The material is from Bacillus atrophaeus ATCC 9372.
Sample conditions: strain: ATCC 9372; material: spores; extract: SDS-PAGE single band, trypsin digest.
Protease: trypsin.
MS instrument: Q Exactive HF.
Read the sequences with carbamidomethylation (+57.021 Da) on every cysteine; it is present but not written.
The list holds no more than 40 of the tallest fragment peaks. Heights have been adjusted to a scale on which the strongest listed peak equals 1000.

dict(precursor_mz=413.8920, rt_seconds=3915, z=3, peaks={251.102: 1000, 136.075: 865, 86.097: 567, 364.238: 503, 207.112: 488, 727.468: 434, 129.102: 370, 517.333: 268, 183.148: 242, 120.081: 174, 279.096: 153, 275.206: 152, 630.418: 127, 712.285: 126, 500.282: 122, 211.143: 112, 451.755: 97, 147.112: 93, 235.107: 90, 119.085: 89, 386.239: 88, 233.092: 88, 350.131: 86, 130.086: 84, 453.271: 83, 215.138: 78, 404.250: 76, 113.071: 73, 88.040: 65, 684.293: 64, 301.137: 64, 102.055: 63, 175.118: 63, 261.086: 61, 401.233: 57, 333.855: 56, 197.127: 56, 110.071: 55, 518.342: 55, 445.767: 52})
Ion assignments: 147.112 -> y1 +K, 275.206 -> y2 +K, 404.250 -> y3 +E, 517.333 -> y4 +L, 630.418 -> y5 +I, 727.468 -> y6 +P, 364.238 -> y6^2, 445.767 -> y7^2 +Y, 279.096 -> b2 +DY, 350.131 -> b3 +A, 129.102 -> y1-H2O, 130.086 -> y1-NH3, 386.239 -> y3-H2O, 261.086 -> b2-H2O, 88.040 -> a1, 251.102 -> a2, 183.148 -> PI-CO internal, 207.112 -> YA-CO internal, 211.143 -> PI internal, 235.107 -> YA internal, 453.271 -> PILE internal, 86.097 -> immonium L/I, 102.055 -> immonium E, 136.075 -> immonium Y
Sequence: DYAYPILEKK (confidence 0.99)
Modifications: none
Error: -0.4 ppm
Backbone bonds with an ion: 8 of 9
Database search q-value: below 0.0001
Residues the ladder does not order: D1-Y2